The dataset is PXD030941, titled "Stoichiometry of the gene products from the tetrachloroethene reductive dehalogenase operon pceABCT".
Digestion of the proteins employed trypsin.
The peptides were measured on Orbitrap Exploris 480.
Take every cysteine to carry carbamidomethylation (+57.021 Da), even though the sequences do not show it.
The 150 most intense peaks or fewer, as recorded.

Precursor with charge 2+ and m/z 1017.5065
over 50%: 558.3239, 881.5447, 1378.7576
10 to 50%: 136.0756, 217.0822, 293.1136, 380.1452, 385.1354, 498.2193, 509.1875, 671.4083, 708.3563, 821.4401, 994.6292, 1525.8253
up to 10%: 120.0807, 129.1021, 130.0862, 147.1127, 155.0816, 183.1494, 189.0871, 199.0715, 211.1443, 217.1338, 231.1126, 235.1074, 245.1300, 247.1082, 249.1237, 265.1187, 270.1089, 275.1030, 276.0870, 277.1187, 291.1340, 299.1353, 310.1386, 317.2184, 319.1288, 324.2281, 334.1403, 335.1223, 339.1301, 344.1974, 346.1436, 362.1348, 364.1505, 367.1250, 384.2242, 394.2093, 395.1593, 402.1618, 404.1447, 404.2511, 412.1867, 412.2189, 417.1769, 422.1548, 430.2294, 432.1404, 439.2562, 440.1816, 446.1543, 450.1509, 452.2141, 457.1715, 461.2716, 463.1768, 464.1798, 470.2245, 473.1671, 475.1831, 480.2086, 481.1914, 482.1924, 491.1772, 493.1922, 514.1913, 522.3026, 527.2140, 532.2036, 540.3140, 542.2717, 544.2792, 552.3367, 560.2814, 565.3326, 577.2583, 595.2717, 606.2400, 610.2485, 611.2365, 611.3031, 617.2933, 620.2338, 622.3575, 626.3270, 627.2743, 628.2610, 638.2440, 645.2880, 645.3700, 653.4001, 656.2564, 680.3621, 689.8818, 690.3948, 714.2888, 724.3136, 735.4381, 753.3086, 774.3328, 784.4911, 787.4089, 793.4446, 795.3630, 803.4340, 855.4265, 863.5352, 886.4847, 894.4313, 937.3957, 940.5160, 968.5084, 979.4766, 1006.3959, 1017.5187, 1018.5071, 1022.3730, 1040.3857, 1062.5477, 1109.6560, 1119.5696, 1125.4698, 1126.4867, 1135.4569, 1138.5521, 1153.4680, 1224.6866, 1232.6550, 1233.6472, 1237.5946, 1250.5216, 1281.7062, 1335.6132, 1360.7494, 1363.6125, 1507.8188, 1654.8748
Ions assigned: y6 558.3239, y14 1378.7576, y9 881.5447, int PGDDI 498.2193, int EY 293.1136, int PGDD 385.1354, b4 509.1875, y7 671.4083, b3 380.1452, immonium Y 136.0756, y15 1525.8253, b2 217.0822, y10 994.6292, y13 1281.7062, int YEF 440.1816, y6-H2O 540.3140, y11 1109.6560, int PGSGL 412.2189, y14^2 689.8818, b4-H2O 491.1772, a5 628.2610, b5 656.2564, b10 1153.4680, int EY-CO 265.1187, b5-H2O 638.2440, int PGD 270.1089, immonium F 120.0807, a4 481.1914, y14-H2O 1360.7494, y12 1224.6866, a2 189.0871, y5 461.2716, int PGDDIP 595.2717, b3-H2O 362.1348, int IP 211.1443, int IPI 324.2281, y4 404.2511, b10-H2O 1135.4569, int EY-H2O 275.1030, int PGSG 299.1353, y8 784.4911, y9-H2O 863.5352, y3 317.2184, int EYE 422.1548, int EF 277.1187, b2-H2O 199.0715, y7-H2O 653.4001, int EF-CO 249.1237, b9 1040.3857, int EYE-H2O 404.1447, y1 147.1127, int FPGD 417.1769, b9-H2O 1022.3730, a12 1335.6132, y16 1654.8748, y1-H2O 129.1021, int IP-CO 183.1494, b6 753.3086, int FP-CO 217.1338, int PG 155.0816, a10 1125.4698, int PIIPGS 565.3326, y15-H2O 1507.8188, int DIPI 439.2562, y1-NH3 130.0862, b12 1363.6125, b11 1250.5216, int FP 245.1300
Interpretation: SEYEFPGDDIPIIPGSGLK, confident
Modified residues: none
Molecular formula: C93H140N20O31
Theoretical neutral mass: 2032.9993 Da
Precursor neutral mass: 2032.998 Da
Stretches of unproven order: S1-E2, G17-L18